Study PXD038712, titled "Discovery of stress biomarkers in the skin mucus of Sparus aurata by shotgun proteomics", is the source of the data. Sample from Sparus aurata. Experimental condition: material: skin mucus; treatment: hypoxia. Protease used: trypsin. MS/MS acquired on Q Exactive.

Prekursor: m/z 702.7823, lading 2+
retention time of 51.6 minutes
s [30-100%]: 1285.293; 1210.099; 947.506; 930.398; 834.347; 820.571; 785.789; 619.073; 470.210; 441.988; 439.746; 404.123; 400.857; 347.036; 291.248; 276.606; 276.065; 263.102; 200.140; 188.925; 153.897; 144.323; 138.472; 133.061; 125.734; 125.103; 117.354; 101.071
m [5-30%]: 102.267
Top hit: DC(cam)QAPDTFC(cam)YK, probability 90%
Modified residues: carbamidomethylation on C2 and carbamidomethylation on C9; Theoretical neutral mass: 1403.5486 Da; Explained intensity: 27%; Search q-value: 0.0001; Protein: Parvalbumin (pvalb9, A0A671W391); Precursor neutral mass: 1403.550 Da
Peak annotations:
ion	m/z
immonium Q	101.071
b2	276.065
b3	404.123
y3	470.210
y7	930.398